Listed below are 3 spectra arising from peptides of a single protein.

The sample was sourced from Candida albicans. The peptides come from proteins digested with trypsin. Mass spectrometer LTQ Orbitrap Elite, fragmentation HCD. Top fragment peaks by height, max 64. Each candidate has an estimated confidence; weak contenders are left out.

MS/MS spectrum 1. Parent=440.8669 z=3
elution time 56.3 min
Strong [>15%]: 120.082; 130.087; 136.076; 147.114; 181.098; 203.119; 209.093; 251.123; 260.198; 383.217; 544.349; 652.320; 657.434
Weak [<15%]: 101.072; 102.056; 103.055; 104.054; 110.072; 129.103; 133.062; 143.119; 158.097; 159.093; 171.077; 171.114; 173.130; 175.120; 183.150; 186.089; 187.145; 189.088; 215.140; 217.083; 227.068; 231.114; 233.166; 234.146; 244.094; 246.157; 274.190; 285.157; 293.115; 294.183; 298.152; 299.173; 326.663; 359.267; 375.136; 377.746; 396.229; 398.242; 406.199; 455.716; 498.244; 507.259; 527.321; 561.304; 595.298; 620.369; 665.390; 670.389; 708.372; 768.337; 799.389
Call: FMDQFGPDHAR
Posterior probability: 0.99
Competing matches: n/a
Annotation: y1 (175.12), y2 (246.16), y3 (383.22), y4 (498.24), y5 (595.30), y5(2+) (298.15), y6 (652.32), y6(2+) (326.66), y7 (799.39), y8-NH3(2+) (455.72), a2 (251.12), MDQ internal (375.14), immonium Q (101.07), immonium M (104.05), immonium H (110.07), immonium F (120.08)

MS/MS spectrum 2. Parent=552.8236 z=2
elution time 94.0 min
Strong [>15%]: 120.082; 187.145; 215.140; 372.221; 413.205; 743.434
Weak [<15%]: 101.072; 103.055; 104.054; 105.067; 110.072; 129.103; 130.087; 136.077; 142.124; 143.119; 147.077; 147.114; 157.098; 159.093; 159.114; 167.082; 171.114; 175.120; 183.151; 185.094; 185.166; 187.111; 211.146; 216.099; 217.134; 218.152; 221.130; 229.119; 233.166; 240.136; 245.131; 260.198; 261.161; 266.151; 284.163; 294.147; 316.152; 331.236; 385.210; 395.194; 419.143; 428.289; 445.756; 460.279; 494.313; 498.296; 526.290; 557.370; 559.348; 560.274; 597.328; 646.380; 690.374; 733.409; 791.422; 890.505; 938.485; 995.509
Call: TLFPSVEIAK
Posterior probability: 0.99
Competing matches: n/a
Annotation: y1 (147.11), y2 (218.15), y3 (331.24), y4 (460.28), y5 (559.35), y6 (646.38), y7 (743.43), y7(2+) (372.22), y8 (890.51), y8(2+) (445.76), b2 (215.14), y1-H2O (129.10), y1-NH3 (130.09), a2 (187.15), PS-CO internal (157.10), SV-CO internal (159.11), PS-H2O internal (167.08), PS internal (185.09), SV internal (187.11), FP-CO internal (217.13), VE internal (229.12), LF-CO internal (233.17), FP internal (245.13), LF internal (261.16), PSV-H2O internal (266.15), PSV internal (284.16), SVE internal (316.15), PSVE internal (413.21), PSVEI internal (526.29), PSVEIA internal (597.33), immonium F (120.08)

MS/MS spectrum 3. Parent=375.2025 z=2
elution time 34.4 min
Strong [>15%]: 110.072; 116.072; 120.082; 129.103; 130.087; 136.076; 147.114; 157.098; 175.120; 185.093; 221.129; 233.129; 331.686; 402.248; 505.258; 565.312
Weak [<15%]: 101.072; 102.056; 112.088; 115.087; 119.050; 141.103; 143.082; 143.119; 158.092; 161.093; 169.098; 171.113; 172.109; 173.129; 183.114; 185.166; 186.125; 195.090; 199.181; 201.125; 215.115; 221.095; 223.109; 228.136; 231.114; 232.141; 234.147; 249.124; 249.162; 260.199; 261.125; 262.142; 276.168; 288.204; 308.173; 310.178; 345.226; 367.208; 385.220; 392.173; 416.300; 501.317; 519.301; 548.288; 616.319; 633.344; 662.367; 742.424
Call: SPYGLGR
Posterior probability: 0.99
Competing matches: n/a
Annotation: y1 (175.12), y2 (232.14), y3 (345.23), y4 (402.25), y5 (565.31), y6 (662.37), y6(2+) (331.69), b2 (185.09), y1-NH3 (158.09), y2-NH3 (215.12), y4-NH3 (385.22), y5-NH3 (548.29), a2 (157.10), GL-CO internal (143.12), GL internal (171.11), YG internal (221.10), GLG internal (228.14), PY-CO internal (233.13), PY internal (261.13), immonium R-NH3 (112.09), immonium Y (136.08)

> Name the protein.
Large ribosomal subunit protein uL23m (MRP20, A0A1D8PCJ1).

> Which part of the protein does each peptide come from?
TLFPSVEIAK (64-73), FMDQFGPDHAR (86-96), SPYGLGR (181-187).

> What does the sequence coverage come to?
The protein has 293 residues and they cover 28 of them (10%).